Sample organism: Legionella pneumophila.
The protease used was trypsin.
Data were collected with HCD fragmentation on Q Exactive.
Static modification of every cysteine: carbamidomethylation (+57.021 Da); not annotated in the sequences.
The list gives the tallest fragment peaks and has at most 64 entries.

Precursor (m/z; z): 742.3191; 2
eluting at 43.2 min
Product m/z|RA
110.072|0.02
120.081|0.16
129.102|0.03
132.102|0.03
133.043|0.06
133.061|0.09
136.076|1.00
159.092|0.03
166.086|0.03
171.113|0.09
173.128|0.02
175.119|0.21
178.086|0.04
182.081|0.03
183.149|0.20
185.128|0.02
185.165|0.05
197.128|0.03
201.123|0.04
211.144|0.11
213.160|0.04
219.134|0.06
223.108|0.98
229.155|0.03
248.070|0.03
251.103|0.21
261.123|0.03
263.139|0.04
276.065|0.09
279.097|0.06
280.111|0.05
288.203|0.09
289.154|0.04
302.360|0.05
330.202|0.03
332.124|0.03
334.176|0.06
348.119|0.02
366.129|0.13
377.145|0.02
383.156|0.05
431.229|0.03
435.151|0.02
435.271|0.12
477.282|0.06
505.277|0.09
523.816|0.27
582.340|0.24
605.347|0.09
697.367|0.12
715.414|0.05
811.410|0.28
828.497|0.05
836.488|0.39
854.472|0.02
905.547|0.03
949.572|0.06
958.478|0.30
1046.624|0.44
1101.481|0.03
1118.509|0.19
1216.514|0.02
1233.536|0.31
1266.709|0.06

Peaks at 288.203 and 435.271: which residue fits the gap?
Peak-to-peak difference 147.068; matches phenylalanine (F), residue mass 147.068.

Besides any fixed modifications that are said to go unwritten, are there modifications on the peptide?
No, none to report.

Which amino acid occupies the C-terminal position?
It is arginine (R).

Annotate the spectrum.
[(120.08, "immonium F"), (133.04, "immonium C(cam)"), (136.08, "immonium Y"), (175.12, "y1"), (223.11, "a2"), (248.07, "int(DC-CO)"), (251.10, "b2"), (276.07, "int(DC)"), (279.10, "int(YD)"), (288.20, "y2"), (348.12, "b3-H2O"), (366.13, "b3"), (377.15, "int(FND)"), (435.27, "y3"), (582.34, "y4"), (697.37, "y5"), (811.41, "y6"), (958.48, "y7"), (1101.48, "y8-NH3"), (1118.51, "y8"), (1216.51, "y9-NH3"), (1233.54, "y9")]

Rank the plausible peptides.
SYDCFNDFFIR
Certainty: 0.99

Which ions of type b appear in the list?
b2 and b3.

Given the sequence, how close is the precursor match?
m/z (calc) = 742.3192; error = -0.1 ppm.

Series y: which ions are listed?
y1, y2, y3, y4, y5, y6, y7, y8 and y9.